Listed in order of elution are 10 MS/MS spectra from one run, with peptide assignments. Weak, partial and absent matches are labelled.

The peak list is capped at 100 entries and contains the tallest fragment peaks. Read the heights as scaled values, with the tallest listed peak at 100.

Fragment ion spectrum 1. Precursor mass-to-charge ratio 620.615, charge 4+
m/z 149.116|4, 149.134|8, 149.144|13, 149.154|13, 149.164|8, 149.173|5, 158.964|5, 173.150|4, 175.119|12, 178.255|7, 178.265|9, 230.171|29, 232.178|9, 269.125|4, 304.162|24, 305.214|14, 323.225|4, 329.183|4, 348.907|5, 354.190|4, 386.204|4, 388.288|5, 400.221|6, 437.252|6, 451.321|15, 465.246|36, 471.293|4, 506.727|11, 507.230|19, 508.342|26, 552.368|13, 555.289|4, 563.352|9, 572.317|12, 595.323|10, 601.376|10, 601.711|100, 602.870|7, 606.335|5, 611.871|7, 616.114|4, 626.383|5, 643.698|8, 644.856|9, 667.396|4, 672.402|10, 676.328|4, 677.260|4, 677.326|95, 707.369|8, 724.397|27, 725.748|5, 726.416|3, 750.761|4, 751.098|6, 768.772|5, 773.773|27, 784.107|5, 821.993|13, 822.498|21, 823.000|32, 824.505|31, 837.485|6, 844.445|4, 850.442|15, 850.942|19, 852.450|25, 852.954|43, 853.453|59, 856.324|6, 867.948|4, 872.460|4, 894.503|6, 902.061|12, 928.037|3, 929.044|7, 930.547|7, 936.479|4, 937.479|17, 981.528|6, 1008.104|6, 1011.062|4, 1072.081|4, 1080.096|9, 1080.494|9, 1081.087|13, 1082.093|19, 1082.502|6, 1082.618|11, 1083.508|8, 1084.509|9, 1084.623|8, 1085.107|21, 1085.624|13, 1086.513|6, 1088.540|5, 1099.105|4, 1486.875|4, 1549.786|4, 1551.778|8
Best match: (tmtpro)-C(cam)PDPSSK(tmtpro)K(tmtpro)DTK(tmtpro)
Estimated probability: 0.95
Other possibilities: none
Modified residues: a TMTpro tag on the N-terminus, carbamidomethylation on C1, a TMTpro tag on K7, a TMTpro tag on K8 and a TMTpro tag on K11 | Calculated mass: 2478.4258 Da | Bond coverage: 5 of 10 | Protein's organism: Mus musculus
Peak annotations: 601.711 -> y8+++; 677.326 -> b3+; 465.246 -> b1+; 451.321 -> y1+; 305.214 -> whole tag; 552.368 -> y2+; 902.061 -> y8++; 672.402 -> y10+++; 1008.104 -> y10++; 437.252 -> a1+; 667.396 -> y3+; 616.114 -> p-H2O++++

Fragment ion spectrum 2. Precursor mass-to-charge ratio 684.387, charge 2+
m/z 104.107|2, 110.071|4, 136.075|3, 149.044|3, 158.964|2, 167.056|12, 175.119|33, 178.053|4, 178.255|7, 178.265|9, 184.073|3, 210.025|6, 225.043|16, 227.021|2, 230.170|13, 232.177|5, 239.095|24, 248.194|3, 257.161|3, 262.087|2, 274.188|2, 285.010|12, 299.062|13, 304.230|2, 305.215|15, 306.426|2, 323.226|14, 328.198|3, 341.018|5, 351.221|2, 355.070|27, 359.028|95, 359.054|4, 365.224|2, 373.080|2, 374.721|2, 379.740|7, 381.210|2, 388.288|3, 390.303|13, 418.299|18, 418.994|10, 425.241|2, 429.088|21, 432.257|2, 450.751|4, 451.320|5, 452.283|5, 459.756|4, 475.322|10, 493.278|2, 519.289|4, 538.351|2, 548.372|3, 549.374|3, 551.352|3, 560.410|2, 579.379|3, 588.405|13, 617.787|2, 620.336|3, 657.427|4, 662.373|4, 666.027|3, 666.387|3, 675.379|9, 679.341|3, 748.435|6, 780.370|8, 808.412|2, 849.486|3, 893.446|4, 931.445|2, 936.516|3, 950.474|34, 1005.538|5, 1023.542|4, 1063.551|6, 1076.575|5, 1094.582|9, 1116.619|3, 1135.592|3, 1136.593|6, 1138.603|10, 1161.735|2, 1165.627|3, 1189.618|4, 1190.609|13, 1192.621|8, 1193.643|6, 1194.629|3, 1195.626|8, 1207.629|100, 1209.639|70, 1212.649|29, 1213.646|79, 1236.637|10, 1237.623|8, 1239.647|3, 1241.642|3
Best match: (tmtpro)-LGIC(cam)TSSAVR
Estimated probability: 0.99
Other possibilities: none
Modified residues: a TMTpro tag on the N-terminus and carbamidomethylation on C4 | Calculated mass: 1366.7563 Da | Bond coverage: 9 of 9 | Protein's organism: Mus musculus
Peak annotations: 950.474 -> y9+; 175.119 -> y1+; 418.299 -> b1+; 305.215 -> whole tag; 588.405 -> b3+; 390.303 -> a1+; 475.322 -> b2+; 1094.582 -> b8+; 675.379 -> p-H2O++; 780.370 -> y7+; 1193.643 -> b9+; 748.435 -> b4+; 1005.538 -> b7-H2O+; 1076.575 -> b8-H2O+; 893.446 -> y8+; 1023.542 -> b7+; 519.289 -> y5+; 257.161 -> y2-NH3+; 620.336 -> y6+; 849.486 -> b5+; 328.198 -> y3-NH3+; 936.516 -> b6+; 432.257 -> y4+; 560.410 -> a3+; 274.188 -> y2+

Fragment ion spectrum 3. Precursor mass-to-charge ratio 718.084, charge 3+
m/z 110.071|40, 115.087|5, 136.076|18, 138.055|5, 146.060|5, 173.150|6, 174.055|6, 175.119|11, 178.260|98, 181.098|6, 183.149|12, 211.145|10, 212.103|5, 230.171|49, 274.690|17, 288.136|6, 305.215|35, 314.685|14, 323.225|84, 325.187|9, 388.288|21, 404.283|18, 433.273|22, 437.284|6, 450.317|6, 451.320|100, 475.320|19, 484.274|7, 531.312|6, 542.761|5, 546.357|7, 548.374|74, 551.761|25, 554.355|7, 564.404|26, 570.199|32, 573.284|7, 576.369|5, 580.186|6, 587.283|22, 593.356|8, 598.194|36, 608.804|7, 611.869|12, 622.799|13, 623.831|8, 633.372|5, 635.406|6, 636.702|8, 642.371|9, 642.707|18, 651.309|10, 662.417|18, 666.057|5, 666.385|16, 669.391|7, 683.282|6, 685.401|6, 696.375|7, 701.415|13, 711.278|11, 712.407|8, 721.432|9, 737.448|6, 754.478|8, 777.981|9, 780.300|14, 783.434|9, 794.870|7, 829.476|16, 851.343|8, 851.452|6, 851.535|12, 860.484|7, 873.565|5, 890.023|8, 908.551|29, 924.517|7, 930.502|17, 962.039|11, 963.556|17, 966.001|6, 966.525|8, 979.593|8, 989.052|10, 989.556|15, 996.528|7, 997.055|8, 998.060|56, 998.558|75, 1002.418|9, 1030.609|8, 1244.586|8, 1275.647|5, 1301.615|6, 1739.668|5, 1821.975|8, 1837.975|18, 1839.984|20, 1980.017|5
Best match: (tmtpro)-QLEK(tmtpro)DFNSMK(tmtpro)
Estimated probability: 0.90
Other possibilities: none
Modified residues: a TMTpro tag on the N-terminus, a TMTpro tag on K4 and a TMTpro tag on K10 | Calculated mass: 2151.2180 Da | Bond coverage: 7 of 9 | Protein's organism: Mus musculus
Peak annotations: 451.320 -> y1+; 305.215 -> whole tag; 433.273 -> b1+; 930.502 -> y5+; 611.869 -> b5++; 783.434 -> y4+; 712.407 -> p-NH3+++; 554.355 -> b4++; 546.357 -> b2+; 669.391 -> y3+; 860.484 -> y9++; 851.452 -> b9++; 685.401 -> b6++

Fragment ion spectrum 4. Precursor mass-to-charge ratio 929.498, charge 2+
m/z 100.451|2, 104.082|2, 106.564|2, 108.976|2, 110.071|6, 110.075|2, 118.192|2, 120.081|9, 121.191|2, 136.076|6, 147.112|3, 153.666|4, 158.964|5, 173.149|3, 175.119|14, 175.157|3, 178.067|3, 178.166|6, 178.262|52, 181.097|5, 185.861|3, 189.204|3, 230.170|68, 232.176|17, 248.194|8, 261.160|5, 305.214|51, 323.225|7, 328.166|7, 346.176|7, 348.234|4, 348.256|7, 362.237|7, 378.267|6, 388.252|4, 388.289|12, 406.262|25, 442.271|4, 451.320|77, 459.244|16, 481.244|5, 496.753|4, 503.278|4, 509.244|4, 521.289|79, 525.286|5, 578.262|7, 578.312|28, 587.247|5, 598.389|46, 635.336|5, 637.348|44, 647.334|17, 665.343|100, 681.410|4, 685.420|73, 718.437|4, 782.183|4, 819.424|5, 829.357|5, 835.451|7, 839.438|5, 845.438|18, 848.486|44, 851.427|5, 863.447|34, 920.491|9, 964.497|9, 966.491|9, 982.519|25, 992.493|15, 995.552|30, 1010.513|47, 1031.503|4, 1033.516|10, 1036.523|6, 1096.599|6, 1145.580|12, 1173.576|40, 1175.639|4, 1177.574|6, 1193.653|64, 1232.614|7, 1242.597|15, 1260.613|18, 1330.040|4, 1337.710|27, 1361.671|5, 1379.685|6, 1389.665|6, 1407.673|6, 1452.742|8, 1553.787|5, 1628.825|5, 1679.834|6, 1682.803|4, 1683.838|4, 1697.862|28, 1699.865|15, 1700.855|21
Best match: (tmtpro)-TDGSPTFYSFK(tmtpro)
Estimated probability: 0.99
Other possibilities: none
Modified residues: a TMTpro tag on the N-terminus and a TMTpro tag on K11 | Calculated mass: 1856.9806 Da | Bond coverage: 10 of 10 | Protein's organism: Mus musculus
Peak annotations: 665.343 -> b4+; 521.289 -> b2+; 451.320 -> y1+; 685.420 -> y3+; 1193.653 -> y7+; 305.214 -> whole tag; 1010.513 -> b7+; 598.389 -> y2+; 637.348 -> a4+; 848.486 -> y4+; 1173.576 -> b8+; 863.447 -> b6+; 995.552 -> y5+; 578.312 -> b3+; 1337.710 -> y9+; 982.519 -> a7+; 406.262 -> b1+; 845.438 -> b6-H2O+; 1260.613 -> b9+; 647.334 -> b4-H2O+; 992.493 -> b7-H2O+; 1242.597 -> b9-H2O+; 1145.580 -> a8+; 920.491 -> p-H2O++; 120.081 -> immonium F; 1452.742 -> y10+; 835.451 -> a6+; 1232.614 -> a9+; 346.176 -> internal-PTF; 328.166 -> internal-PTF-H2O; 1407.673 -> b10+; 1096.599 -> y6+; 1389.665 -> b10-H2O+; 136.076 -> immonium Y; 378.267 -> a1+; 1379.685 -> a10+; 503.278 -> b2-H2O+; 1175.639 -> y7-H2O+

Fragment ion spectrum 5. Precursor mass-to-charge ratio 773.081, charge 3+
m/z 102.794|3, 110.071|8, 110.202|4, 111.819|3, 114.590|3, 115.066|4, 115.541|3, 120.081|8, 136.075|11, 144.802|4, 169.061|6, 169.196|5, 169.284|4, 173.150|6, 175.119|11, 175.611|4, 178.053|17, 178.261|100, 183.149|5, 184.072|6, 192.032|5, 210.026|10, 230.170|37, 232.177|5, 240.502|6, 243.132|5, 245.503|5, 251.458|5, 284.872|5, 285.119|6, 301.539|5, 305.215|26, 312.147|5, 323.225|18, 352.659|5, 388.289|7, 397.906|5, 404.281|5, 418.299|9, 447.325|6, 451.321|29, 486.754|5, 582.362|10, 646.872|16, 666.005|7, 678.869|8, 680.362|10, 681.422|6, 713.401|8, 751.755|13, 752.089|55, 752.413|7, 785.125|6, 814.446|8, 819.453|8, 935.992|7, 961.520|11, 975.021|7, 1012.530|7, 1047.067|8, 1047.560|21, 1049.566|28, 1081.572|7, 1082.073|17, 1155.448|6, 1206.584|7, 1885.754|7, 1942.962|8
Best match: (tmtpro)-M(ox)LDK(tmtpro)EDFTMMK(tmtpro)
Estimated probability: 0.90
Other possibilities: none
Modified residues: a TMTpro tag on the N-terminus, oxidation on M1, a TMTpro tag on K4 and a TMTpro tag on K11 | Calculated mass: 2316.2349 Da | Bond coverage: 6 of 10 | Protein's organism: Mus musculus
Peak annotations: 451.321 -> y1+; 305.215 -> whole tag; 751.755 -> p-CH4SO+++; 961.520 -> y5+; 680.362 -> b3+; 582.362 -> y2+; 713.401 -> y3+; 814.446 -> y4+; 819.453 -> y8++; 120.081 -> immonium F; 678.869 -> b6++; 752.413 -> b7++

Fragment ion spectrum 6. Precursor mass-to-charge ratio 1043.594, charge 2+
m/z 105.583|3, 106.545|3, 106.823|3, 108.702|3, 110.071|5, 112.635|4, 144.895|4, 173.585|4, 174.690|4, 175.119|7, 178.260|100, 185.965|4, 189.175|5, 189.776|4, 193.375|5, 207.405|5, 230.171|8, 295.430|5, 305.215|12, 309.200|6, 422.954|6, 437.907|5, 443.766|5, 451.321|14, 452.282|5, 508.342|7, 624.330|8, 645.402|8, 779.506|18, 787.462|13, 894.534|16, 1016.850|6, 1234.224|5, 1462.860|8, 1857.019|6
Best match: (tmtpro)-FGDLLNIDDTAK(tmtpro)R
Estimated probability: 0.90
Other possibilities: none
Modified residues: a TMTpro tag on the N-terminus and a TMTpro tag on K12 | Calculated mass: 2085.1715 Da | Bond coverage: 5 of 12 | Protein's organism: Mus musculus
Peak annotations: 779.506 -> y4+; 894.534 -> y5+; 305.215 -> whole tag; 1462.860 -> y10+; 624.330 -> b3+; 175.119 -> y1+; 452.282 -> b1+

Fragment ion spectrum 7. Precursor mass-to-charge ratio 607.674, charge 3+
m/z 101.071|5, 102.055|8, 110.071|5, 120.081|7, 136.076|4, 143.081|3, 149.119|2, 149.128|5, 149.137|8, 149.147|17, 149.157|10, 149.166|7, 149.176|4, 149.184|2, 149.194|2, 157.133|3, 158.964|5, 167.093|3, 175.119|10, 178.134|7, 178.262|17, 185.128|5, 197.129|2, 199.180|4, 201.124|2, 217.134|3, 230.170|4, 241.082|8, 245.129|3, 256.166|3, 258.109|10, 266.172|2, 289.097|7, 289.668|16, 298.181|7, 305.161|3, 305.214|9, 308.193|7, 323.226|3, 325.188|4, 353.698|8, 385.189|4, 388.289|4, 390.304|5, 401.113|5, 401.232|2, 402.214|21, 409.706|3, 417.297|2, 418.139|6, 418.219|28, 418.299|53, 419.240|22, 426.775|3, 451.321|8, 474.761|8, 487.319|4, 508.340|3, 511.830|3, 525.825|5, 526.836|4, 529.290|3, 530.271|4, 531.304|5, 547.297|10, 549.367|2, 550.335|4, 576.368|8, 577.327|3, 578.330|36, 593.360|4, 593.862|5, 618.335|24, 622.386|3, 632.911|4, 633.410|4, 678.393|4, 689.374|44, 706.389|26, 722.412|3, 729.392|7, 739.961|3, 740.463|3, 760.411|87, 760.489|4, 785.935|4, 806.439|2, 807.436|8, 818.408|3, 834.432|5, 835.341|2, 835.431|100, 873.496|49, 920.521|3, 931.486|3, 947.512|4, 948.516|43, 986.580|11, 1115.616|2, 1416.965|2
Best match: (tmtpro)-IC(cam)QELIAAAQPFR
Estimated probability: 0.99
Other possibilities: none
Modified residues: a TMTpro tag on the N-terminus and carbamidomethylation on C2 | Calculated mass: 1819.9939 Da | Bond coverage: 11 of 12 | Protein's organism: Mus musculus
Peak annotations: 835.431 -> b4+; 760.411 -> y7+; 418.299 -> b1+; 873.496 -> y8+; 689.374 -> y6+; 948.516 -> b5+; 578.330 -> b2+; 706.389 -> b3+; 618.335 -> y5+; 419.240 -> y3+; 402.214 -> y3-NH3+; 986.580 -> y9+; 258.109 -> internal-QE; 175.119 -> y1+; 547.297 -> y4+; 305.214 -> whole tag; 102.055 -> immonium E; 807.436 -> a4+; 289.097 -> internal-C(cam)Q; 120.081 -> immonium F; 418.139 -> internal-C(cam)QE; 390.304 -> a1+; 101.071 -> immonium Q; 185.128 -> internal-IA; 530.271 -> y4-NH3+; 678.393 -> a3+; 550.335 -> a2+; 920.521 -> a5+; 256.166 -> internal-IAA; 217.134 -> internal-PF-CO; 143.081 -> internal-AA; 245.129 -> internal-PF; 818.408 -> b4-NH3+; 931.486 -> b5-NH3+; 305.161 -> y2-NH3+; 529.290 -> y4-H2O+; 157.133 -> internal-IA-CO; 1115.616 -> y10+; 401.232 -> y3-H2O+

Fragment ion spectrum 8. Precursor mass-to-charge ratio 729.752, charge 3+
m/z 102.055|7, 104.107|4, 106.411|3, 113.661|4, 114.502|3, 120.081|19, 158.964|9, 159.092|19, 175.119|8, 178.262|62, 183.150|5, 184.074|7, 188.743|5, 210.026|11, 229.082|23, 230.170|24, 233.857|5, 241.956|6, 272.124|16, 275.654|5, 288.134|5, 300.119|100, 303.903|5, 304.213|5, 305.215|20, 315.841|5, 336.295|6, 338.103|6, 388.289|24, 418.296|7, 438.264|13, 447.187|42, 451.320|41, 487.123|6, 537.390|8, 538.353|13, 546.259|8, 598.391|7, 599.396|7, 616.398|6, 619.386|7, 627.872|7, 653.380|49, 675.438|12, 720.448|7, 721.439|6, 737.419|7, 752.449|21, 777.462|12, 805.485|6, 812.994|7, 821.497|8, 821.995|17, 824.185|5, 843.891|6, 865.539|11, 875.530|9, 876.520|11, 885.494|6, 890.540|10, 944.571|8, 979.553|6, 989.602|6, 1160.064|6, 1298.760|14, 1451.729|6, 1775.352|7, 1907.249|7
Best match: (ac)-ADAFVGTWK(tmtpro)LVDSK(tmtpro)
Estimated probability: 0.99
Other possibilities: none
Modified residues: acetylation on the N-terminus, a TMTpro tag on K9 and a TMTpro tag on K14 | Calculated mass: 2186.2233 Da | Bond coverage: 9 of 13 | Protein's organism: Mus musculus
Peak annotations: 300.119 -> b3+; 653.380 -> y3+; 447.187 -> b4+; 451.320 -> y1+; 229.082 -> b2+; 752.449 -> y4+; 305.215 -> whole tag; 120.081 -> immonium F; 159.092 -> immonium W; 821.995 -> y9++ 13C; 272.124 -> a3+; 538.353 -> y2+; 777.462 -> internal-GTWK(tmtpro); 865.539 -> y5+; 821.497 -> y9++; 944.571 -> y11++; 546.259 -> b5+; 619.386 -> internal-WK(tmtpro); 288.134 -> internal-TW

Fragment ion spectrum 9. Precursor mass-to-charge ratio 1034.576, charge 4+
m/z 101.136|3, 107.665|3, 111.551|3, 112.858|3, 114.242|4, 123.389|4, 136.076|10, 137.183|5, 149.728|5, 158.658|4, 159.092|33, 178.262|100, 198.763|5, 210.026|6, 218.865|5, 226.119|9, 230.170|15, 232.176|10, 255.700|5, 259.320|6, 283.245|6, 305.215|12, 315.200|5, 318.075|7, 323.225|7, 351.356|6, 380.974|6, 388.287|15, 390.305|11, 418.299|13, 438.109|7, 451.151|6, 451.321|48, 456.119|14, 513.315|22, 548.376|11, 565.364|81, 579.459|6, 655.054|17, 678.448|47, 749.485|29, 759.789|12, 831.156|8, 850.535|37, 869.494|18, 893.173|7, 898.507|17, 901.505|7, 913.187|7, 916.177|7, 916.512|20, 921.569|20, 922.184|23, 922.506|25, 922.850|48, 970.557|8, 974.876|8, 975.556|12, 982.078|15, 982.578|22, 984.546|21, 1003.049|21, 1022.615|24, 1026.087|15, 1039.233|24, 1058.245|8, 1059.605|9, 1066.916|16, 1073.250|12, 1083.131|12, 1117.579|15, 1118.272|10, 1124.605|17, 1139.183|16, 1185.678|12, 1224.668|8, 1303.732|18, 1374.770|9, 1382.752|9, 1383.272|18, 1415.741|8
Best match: (tmtpro)-IEGTRGEAALK(tmtpro)IDSIISQDSAWYTATAINK(tmtpro)
Estimated probability: 0.99
Other possibilities: none
Modified residues: a TMTpro tag on the N-terminus, a TMTpro tag on K11 and a TMTpro tag on K30 | Calculated mass: 4134.2783 Da | Bond coverage: 15 of 29 | Protein's organism: Mus musculus
Peak annotations: 565.364 -> y2+; 451.321 -> y1+; 678.448 -> y3+; 850.535 -> y5+; 159.092 -> immonium W; 749.485 -> y4+; 1022.615 -> y7+; 922.184 -> b21+++; 982.578 -> b13++ 13C; 921.569 -> y6+; 869.494 -> b19+++; 1303.732 -> b19++; 898.507 -> b20+++; 655.054 -> b13+++; 982.078 -> b13++; 418.299 -> b1+; 305.215 -> whole tag; 1073.250 -> y24+++; 1185.678 -> y8+; 390.305 -> a1+; 136.076 -> immonium Y; 831.156 -> b18+++; 901.505 -> b6-NH3+

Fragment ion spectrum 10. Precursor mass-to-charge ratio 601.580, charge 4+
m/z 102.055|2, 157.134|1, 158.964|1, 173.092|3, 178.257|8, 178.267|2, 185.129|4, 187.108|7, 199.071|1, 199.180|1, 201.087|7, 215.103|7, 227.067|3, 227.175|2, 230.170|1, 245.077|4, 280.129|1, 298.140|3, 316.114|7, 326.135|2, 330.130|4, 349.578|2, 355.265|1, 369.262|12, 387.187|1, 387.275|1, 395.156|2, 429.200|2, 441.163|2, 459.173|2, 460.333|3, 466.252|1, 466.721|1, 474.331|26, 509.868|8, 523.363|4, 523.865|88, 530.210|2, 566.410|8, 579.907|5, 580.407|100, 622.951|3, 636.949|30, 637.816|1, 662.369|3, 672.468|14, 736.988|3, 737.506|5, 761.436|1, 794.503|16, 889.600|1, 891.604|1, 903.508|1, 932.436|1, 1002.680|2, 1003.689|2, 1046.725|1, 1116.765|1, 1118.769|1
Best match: (tmtpro)-IDEVAALIAATVHDVDHPGR
Estimated probability: 0.45
Other possibilities: (tmtpro)-LDEVAALIAATVHDVDHPGR (prob. 0.45)
These differ only by I and L, which have the same mass.
Peak annotations (best match): 662.369 -> b3+; 102.055 -> immonium E; 466.252 -> y4+; 637.816 -> y12++; 761.436 -> b4+; 903.508 -> b6+; 466.721 -> y8++; 932.436 -> y8+

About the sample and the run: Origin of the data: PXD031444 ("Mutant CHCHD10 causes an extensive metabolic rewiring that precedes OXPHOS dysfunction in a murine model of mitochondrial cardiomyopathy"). organism=Mus musculus. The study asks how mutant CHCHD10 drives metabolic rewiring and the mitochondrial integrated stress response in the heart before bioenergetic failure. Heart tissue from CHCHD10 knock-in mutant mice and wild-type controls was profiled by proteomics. Recorded for this sample: material: heart. enzyme=trypsin. Acquisition details: instrument Orbitrap Fusion Lumos, fragmentation HCD.